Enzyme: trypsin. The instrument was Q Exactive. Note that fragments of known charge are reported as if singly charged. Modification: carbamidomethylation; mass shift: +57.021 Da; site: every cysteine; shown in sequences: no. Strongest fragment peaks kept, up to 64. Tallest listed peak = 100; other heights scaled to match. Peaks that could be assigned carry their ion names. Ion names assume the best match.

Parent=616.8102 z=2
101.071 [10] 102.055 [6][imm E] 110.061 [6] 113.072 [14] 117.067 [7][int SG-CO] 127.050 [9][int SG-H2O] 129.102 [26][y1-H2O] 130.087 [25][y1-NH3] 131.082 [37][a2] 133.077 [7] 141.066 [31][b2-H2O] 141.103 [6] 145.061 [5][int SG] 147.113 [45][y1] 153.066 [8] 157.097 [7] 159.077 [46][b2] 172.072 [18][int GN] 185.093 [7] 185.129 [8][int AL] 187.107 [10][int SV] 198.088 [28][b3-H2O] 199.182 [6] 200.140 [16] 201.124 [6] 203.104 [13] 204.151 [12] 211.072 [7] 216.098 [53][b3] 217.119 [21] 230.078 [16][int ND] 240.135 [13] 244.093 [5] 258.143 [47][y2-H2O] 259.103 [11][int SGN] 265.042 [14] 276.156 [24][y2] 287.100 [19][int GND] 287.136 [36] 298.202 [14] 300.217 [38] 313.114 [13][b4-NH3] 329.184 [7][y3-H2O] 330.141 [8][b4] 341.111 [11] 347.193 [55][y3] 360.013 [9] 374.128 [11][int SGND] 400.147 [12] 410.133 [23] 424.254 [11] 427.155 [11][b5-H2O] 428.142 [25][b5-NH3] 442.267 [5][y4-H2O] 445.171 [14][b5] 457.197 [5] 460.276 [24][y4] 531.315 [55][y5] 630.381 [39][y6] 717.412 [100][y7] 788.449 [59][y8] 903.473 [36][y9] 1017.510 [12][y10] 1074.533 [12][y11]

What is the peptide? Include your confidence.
{"ASGNDASVALAEK": 0.99}

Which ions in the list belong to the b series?
b2, b3, b4 and b5.

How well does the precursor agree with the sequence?
The error is +1.1 ppm relative to the theoretical m/z of 616.8095.

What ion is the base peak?
At m/z 717.412 the ion is y7, which denotes the last 7 residues (SVALAEK), charge 1+.